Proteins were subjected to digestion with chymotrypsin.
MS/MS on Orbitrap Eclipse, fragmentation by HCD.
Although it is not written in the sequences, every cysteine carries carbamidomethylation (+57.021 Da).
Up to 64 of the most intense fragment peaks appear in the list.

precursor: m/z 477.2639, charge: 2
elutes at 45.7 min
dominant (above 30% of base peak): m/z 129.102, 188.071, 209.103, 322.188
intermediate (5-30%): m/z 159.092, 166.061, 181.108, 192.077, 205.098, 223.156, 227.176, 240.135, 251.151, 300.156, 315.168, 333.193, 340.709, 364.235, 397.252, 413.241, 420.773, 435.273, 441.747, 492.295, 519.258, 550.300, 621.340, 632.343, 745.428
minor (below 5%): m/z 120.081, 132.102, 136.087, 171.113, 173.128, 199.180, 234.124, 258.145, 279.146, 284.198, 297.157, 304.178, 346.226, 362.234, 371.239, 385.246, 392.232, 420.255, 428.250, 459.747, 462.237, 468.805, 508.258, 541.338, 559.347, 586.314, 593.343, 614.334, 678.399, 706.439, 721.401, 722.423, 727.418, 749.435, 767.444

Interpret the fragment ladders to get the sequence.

The precursor appears at m/z 477.2639 with charge 2+; its neutral mass is 952.513 Da.

y series | from C-terminus | start H2O + H+ (19.018):
y1 205.098: +186.080 = W
y2 333.193: +128.095 = K
y3 462.237: +129.044 = E
y4 519.258: +57.021 = G
y5 632.343: +113.085 = L/I
y6 745.428: +113.085 = L/I
Step from the final y ion to the whole peptide (MH+): 208.09 = perhaps A + H (order unknown)

Start at 1.007 (a proton) and follow the b series from the N-terminus:
b2 209.103: +208.096 = perhaps A + H (order unknown)
b3 322.188: +113.085 = L/I
b4 435.273: +113.085 = L/I
b5 492.295: +57.022 = G
b6 621.340: +129.045 = E
b7 749.435: +128.095 = K
Subtracting water and the last b ion from MH+: 186.07 = W

What the steps support is [208.096]LLGEKW; they leave the rest open. L is written for L/I.

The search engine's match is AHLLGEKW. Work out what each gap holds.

AH weighs 208.096, for the gap of 208.096.
The whole peptide comes to 952.513 Da, against 952.513 measured.

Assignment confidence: 0.99
Peak identities:
205.098  y1
333.193  y2
462.237  y3
519.258  y4
632.343  y5
745.428  y6
441.747  y7++
209.103  b2
322.188  b3
435.273  b4
492.295  b5
621.340  b6
749.435  b7
614.334  y5-H2O
727.418  y6-H2O
304.178  b3-H2O
181.108  a2
593.343  a6
171.113  internal LG
199.180  internal LL-CO
223.156  internal HL-CO
227.176  internal LL
240.135  internal EK-H2O
251.151  internal HL
258.145  internal EK
284.198  internal LLG
297.157  internal GEK-H2O
300.156  internal LGE
315.168  internal GEK
364.235  internal HLL
413.241  internal LLGE
428.250  internal LGEK
159.092  imm. W